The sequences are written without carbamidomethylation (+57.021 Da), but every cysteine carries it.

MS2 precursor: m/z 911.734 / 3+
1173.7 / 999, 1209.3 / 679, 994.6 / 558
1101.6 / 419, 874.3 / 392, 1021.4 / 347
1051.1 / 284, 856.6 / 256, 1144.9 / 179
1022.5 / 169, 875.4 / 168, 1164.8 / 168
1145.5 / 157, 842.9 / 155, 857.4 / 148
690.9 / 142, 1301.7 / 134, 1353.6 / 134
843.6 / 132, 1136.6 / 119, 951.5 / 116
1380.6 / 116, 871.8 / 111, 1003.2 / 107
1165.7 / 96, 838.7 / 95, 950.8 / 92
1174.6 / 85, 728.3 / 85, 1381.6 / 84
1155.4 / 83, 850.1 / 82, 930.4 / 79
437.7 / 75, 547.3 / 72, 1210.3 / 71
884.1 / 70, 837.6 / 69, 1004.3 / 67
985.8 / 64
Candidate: MGQAGSTISNSHAQ[Ammonia-loss]PFDFPDDSQNAK, probability 0.55; or MGQAGSTISN[Ammonia-loss]SHAQPFDFPDDSQNAK, probability 0.15
Positional isomers that this scan does not fully resolve.
Observed mass: 2732.180 Da
Assigned peaks for the first candidate: 1173.7: y22++ | 1209.3: y23++ | 994.6: y18++ | 1101.6: y20++ | 874.3: y8 | 1021.4: y9 | 1051.1: y19++ | 1144.9: y21++ | 1022.5: y9 isotope | 875.4: y8 isotope | 690.9: y12++ | 1301.7: y25++ | 1353.6: b14 | 1136.6: y10 | 1380.6: y12 | 950.8: y17++ | 728.3: b8-H2O | 1381.6: y12 isotope | 437.7: y8++ | 547.3: y5

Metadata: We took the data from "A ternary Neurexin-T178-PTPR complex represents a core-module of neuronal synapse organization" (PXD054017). The study covers Mus musculus and Rattus norvegicus. Experimental condition: material: brain membrane fraction; treatment: affinity purification with anti-TAFA1; method: Orbitrap Elite, CID top10. Digestion of the proteins employed trypsin. Fragmentation was done with CID. Fragment m/z values are accurate only to about 0.5.